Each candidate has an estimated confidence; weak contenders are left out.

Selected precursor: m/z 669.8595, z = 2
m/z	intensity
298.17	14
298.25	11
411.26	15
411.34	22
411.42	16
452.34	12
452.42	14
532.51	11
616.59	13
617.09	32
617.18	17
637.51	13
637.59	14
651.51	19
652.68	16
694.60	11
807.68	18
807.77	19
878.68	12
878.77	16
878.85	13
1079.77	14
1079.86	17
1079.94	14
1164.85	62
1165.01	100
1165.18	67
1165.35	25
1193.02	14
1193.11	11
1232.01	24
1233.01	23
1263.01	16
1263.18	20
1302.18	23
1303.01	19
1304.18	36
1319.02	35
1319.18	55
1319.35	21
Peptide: (cam)-AHASNVGIASNIK
Confidence: 15%
Lower-ranked matches: AH(cam)ASNVGIASNIK (prob. 15%); another sequence or form (prob. 70%)
Precursor neutral mass: 1337.704 Da
Peaks accounted for (first sequence): y5+ 532.51, b6+ 637.59, b7+ 694.60, b8+ 807.77, b9+ 878.77, b11+ 1079.86, b12+ or y12-H2O+ 1193.02

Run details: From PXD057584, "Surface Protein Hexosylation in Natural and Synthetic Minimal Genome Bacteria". The study's record names Mycoplasmoides genitalium G37 and Mycoplasma mycoides subsp. capri str. GM12. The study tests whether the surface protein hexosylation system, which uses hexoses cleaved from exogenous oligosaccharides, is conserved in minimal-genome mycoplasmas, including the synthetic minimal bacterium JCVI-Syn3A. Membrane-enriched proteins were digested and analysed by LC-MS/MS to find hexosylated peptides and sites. Recorded for this sample: strain: JCVI-Syn3A; material: membrane-enriched cell fraction; genotype: synthetic minimal genome; medium: SP4 medium with 3 mg/mL maltose; time: stationary phase; extract: trypsin/Lys-C digest, C18 cleanup. Digestion enzyme: trypsin. What were the spectra measured on? LTQ Orbitrap Velos Pro. MS2 resolution: low (0.5 m/z tolerance).